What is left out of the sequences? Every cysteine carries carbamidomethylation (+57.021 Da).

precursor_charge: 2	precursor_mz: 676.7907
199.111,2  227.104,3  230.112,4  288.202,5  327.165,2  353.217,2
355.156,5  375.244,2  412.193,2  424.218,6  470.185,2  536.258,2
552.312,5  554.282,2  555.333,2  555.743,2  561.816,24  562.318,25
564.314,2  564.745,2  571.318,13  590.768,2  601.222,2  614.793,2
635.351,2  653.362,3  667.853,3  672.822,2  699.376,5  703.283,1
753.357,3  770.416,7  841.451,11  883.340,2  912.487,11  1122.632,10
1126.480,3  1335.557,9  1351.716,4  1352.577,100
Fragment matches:
- precursor, 1352.577
- y_4, 424.218
- b_3, 355.156
- b_2, 227.104
- y_10, 1126.480
- b_5, 601.222
- b_4, 470.185
- a_3, 327.165
- a_2, 199.111
First choice: PEQDMEAQGYGK
Confidence in the match: favoured
Neutral mass: 1351.567 Da

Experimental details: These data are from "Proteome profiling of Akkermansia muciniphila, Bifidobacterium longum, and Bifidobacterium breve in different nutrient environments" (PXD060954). The sample originates from Akkermansia muciniphila ATCC BAA-835. Sample conditions: strain: ATCC BAA-835; treatment: monoculture; medium: BHI base medium; material: cell pellet; time: 24 h. The protein sample was treated with trypsin for digestion. Data were collected on timsTOF Pro.